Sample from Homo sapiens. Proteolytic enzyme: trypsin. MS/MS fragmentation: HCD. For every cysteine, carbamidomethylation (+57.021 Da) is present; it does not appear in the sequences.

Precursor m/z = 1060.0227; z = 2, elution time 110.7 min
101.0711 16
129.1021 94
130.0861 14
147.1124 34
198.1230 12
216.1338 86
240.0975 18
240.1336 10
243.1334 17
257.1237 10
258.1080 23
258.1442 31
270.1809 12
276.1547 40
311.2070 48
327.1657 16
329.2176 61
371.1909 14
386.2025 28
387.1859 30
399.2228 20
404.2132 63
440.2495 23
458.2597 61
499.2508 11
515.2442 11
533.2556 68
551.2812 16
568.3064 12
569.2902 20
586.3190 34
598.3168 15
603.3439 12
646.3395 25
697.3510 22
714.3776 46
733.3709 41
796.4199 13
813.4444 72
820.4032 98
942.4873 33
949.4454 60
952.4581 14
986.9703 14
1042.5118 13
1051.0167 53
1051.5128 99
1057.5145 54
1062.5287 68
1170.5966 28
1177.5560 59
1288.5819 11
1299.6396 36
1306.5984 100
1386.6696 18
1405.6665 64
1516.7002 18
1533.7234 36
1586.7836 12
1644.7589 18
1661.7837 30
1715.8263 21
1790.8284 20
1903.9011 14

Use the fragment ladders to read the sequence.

The precursor ion (m/z 1060.0227, charge 2+) has a neutral mass of 2118.031 Da.

Starting from water plus a proton (19.018), the y series reads from the C-terminus:
y1 147.1124: +128.0946 = K
y2 276.1547: +129.0423 = E
y3 404.2132: +128.0585 = Q
y4 533.2556: +129.0424 = E
y5 646.3395: +113.0839 = L/I
y6 733.3709: +87.0314 = S
y7 820.4032: +87.0323 = S
y8 949.4454: +129.0422 = E
y9 1062.5287: +113.0833 = L/I
y10 1177.5560: +115.0273 = D
y11 1306.5984: +129.0424 = E
y12 1405.6665: +99.0681 = V
y13 1533.7234: +128.0569 = Q
y14 1661.7837: +128.0603 = Q
y15 1790.8284: +129.0447 = E
y16 1903.9011: +113.0727 = L/I
How far from the last y ion to MH+? 215.14 = possibly K + S (order not shown)

Take a proton (1.007) as the start and read the b series from the N-terminus:
b2 216.1338: +215.1265 = possibly K + S (order not shown)
b3 329.2176: +113.0838 = L/I
b4 458.2597: +129.0421 = E
b5 586.3190: +128.0593 = Q
b6 714.3776: +128.0586 = Q
b7 813.4444: +99.0668 = V
b8 942.4873: +129.0429 = E
b9 1057.5145: +115.0272 = D
b10 1170.5966: +113.0821 = L/I
b11 1299.6396: +129.0430 = E
b12 1386.6696: +87.0300 = S
b14 1586.7836: +200.1140 = possibly L/I + S, or T + V (order not shown)
b15 1715.8263: +129.0427 = E
From the last b ion to the whole peptide (MH+ - H2O): 385.20 = a gap (residues unknown)

That gives {215.1265}LEQQVEDLESSLEQEK; these steps do not settle the rest. L = Leu or Ile.

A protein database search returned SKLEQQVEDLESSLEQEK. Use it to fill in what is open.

Gap 215.1265 -> SK (215.127)
The whole peptide comes to 2118.033 Da, against 2118.031 measured.

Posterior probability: 99%
Peak assignments: y1 +K (147.1124), y2 +E (276.1547), y3 +Q (404.2132), y4 +E (533.2556), y5 +L (646.3395), y6 +S (733.3709), y7 +S (820.4032), y8 +E (949.4454), y9 +L (1062.5287), y10 +D (1177.5560), y11 +E (1306.5984), y12 +V (1405.6665), y13 +Q (1533.7234), y14 +Q (1661.7837), y15 +E (1790.8284), y16 +L (1903.9011), y16²⁺ (952.4581), b2 +SK (216.1338), b3 +L (329.2176), b4 +E (458.2597), b5 +Q (586.3190), b6 +Q (714.3776), b7 +V (813.4444), b8 +E (942.4873), b9 +D (1057.5145), b10 +L (1170.5966), b11 +E (1299.6396), b12 +S (1386.6696), b14 +SL (1586.7836), b15 +E (1715.8263), b17²⁺ +QE (986.9703), y1-H2O (129.1021), y1-NH3 (130.0861), y2-H2O (258.1442), y3-H2O (386.2025), y3-NH3 (387.1859), y4-H2O (515.2442), y11-H2O (1288.5819), y13-NH3 (1516.7002), y14-NH3 (1644.7589), b2-H2O (198.1230), b3-H2O (311.2070), b4-H2O (440.2495), b5-H2O (568.3064), b5-NH3 (569.2902), b6-NH3 (697.3510), b7-NH3 (796.4199), precursor-H2O²⁺ (1051.0167), precursor-NH3²⁺ (1051.5128), internal EQ-H2O (240.0975), internal LE (243.1334), internal QQ (257.1237), internal EQ (258.1080), internal LEQ (371.1909), internal LEQQ (499.2508), Q immonium (101.0711)